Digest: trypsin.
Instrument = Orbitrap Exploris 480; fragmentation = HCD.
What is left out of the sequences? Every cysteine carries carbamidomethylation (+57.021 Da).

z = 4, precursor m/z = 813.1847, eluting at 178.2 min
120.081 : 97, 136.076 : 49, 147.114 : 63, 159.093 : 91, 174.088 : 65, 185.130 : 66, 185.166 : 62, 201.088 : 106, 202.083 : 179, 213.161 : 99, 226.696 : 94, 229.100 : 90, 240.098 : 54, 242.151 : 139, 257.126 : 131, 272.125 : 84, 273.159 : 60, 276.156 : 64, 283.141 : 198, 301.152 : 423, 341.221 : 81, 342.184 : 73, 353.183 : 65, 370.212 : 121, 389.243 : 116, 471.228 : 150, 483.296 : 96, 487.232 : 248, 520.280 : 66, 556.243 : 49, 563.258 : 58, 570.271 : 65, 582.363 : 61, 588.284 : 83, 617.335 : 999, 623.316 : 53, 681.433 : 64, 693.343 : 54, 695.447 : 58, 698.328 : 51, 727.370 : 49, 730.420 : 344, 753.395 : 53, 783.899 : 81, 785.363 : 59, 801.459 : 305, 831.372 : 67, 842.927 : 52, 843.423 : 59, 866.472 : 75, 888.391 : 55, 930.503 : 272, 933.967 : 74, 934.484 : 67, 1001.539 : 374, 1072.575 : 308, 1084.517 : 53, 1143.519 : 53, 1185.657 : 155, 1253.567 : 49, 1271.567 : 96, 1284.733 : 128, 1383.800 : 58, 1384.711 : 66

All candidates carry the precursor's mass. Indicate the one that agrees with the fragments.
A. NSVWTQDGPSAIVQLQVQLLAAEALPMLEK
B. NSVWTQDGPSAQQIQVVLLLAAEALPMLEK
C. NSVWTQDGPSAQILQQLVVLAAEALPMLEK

C, that is, NSVWTQDGPSAQILQQLVVLAAEALPMLEK.

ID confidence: near certain, 99%
Fragment matches: 617.335 is y5; 301.152 is b3; 1001.539 is y9; 730.420 is y6; 1072.575 is y10; 801.459 is y7; 930.503 is y8; 487.232 is b4; 283.141 is b3-18; 202.083 is b2; 1185.657 is y11; 471.228 is int PMLE; 242.151 is int QI; 257.126 is int QQ; 1284.733 is y12; 370.212 is int LQQ; 389.243 is y3; 201.088 is int AE; 213.161 is int LV; 483.296 is int QILQ; 1271.567 is b12; 159.093 is W immonium; 229.100 is int PM; 272.125 is int AAE; 588.284 is b5; 341.221 is int QLV; 342.184 is int LPM; 831.372 is b7; 185.130 is int LA; 520.280 is y4; 174.088 is a2; 570.271 is b5-18; 276.156 is y2; 147.114 is y1; 185.166 is int LV-28; 273.159 is a3; 1383.800 is y13; 888.391 is b8; 1143.519 is b11; 698.328 is b6-18; 1253.567 is b12-18